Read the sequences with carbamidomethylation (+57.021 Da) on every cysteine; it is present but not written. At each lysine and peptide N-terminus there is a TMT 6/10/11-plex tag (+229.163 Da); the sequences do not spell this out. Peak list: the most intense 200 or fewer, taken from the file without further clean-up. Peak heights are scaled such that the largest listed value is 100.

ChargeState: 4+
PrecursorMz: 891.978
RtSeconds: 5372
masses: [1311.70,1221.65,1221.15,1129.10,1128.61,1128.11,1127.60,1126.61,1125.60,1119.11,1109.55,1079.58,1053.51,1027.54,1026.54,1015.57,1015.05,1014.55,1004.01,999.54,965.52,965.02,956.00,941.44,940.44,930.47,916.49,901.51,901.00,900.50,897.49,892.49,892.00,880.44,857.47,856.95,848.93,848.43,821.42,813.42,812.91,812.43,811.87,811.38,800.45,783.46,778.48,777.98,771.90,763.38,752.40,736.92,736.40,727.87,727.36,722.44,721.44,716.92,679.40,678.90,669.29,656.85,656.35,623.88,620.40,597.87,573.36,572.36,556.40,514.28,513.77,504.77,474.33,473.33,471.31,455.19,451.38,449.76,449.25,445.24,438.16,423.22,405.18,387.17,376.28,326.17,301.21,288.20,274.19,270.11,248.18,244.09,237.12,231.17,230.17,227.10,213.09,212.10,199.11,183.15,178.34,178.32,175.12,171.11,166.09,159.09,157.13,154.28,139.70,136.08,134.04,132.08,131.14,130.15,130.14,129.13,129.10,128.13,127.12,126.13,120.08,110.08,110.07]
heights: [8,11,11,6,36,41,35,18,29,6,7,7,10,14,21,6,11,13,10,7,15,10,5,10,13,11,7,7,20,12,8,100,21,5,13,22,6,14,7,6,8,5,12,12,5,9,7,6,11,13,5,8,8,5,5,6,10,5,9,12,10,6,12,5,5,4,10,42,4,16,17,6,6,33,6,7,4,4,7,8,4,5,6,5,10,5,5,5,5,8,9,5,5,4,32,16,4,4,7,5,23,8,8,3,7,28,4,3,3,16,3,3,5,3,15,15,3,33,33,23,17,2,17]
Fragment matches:
y1 +K	376.28
y2 +P	473.33
y3 +F	620.40
y4 +T	721.44
y7(2+) +YKN(+0.98)	678.90
y8(2+) +D	736.40
y9(2+) +Q	800.45
y11(2+) +SL	900.50
y12(2+) +E	965.02
y13(2+) +V	1014.55
y15(2+) +PE	1127.60
b1 +A	301.21
b3 +LG	471.31
b4 +T	572.36
b6 +PN	783.46
b7 +N	897.49
b8 +E	1026.54
b9 +V	1125.60
b10 +W	1311.70
y12-H2O(2+)	956.00
imm(F)	120.08
imm(Y)	136.08
imm(W)	159.09
cleaved tag	230.17
tag reporter	126.13
tag reporter	127.12
tag reporter	128.13
tag reporter	129.13
tag reporter	130.14
tag reporter	131.14
cleaved tag isotope	231.17
y2 isotope	474.33
b4 isotope	573.36
y7(2+) isotope	679.40
y11(2+) isotope	901.00
y11(2+) 2nd isotope	901.51
y12(2+) isotope	965.52
y13(2+) isotope	1015.05
b8 isotope	1027.54
b9 isotope	1126.61
y15(2+) isotope	1128.11
y15(2+) 2nd isotope	1128.61
Plausible peptides:
1. ALGTPNNEVWPEVESLQDYKN(+0.98)TFPK - fairly confident
Modified residues: deamidation on N21
Molecular formula: C154[13C]12H253N34[15N]3O49
Calculated monoisotopic mass: 3563.8757 Da
Matched intensity: 49%
Backbone bonds with an ion: 18 of 24
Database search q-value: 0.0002
Protein match: Cyclin-dependent kinase 1 (CDK1, P06493)
Species: Homo sapiens
Residues whose order the peaks leave open: L2-G3, P5-N6, P11-E12, S15-L16, Y19-N21

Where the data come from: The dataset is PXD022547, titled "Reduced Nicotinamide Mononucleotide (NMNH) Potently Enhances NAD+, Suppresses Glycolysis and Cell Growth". Species of origin: Homo sapiens. Experimental condition: material: cultured cells. Protease for the digest: trypsin. Run on Orbitrap Fusion Lumos, fragmented with HCD.